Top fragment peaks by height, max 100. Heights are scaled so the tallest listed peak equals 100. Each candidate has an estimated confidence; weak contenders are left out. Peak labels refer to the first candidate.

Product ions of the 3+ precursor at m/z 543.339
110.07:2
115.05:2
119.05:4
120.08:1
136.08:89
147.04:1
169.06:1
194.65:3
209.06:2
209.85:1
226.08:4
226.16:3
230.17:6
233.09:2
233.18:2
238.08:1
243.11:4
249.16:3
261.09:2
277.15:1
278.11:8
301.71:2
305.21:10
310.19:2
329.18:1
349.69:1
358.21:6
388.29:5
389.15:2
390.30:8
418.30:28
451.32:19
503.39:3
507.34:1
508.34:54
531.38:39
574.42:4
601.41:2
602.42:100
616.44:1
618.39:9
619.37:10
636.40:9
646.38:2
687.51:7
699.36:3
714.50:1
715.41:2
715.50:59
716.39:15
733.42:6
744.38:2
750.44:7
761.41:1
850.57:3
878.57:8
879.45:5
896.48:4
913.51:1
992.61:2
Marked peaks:
451.32 → y1
226.16 → y1(2+)
508.34 → y2
636.40 → y3
750.44 → y4
913.51 → y5
418.30 → b1
531.38 → b2
602.42 → b3
715.50 → b4
878.57 → b5
992.61 → b6
618.39 → y3-H2O
619.37 → y3-NH3
310.19 → y3-NH3(2+)
733.42 → y4-NH3
896.48 → y5-NH3
390.30 → a1
503.39 → a2
574.42 → a3
687.51 → a4
850.57 → a5
243.11 → internal-NQ
249.16 → internal-LY-CO
277.15 → internal-LY
278.11 → internal-YN
136.08 → imm. Y
305.21 → whole tag
Interpretation: [+304.2071]-LIALYNQGK[+304.2071]
Match probability: 99%
Lower-ranked matches: none
Calculated mass: 1626.9954 Da | Intensity explained: 85% | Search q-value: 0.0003 | Protein: Synaptic vesicle membrane protein VAT-1 homolog isoform X2 (VAT1, A0A9F5IHX6) | Stretches of unproven order: none

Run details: This sample is of Python bivittatus origin. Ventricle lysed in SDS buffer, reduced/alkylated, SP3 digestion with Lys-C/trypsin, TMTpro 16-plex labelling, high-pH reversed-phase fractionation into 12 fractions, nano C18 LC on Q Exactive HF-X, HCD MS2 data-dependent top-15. Conditions of this sample: material: heart ventricle tissue; mixed: pooled feeding timepoints (TMT multiplex). Protease for the digest: trypsin. Instrument = Q Exactive HF-X. These are deconvoluted peaks, so an ion of higher charge, the precursor included, can appear at its 1+ m/z.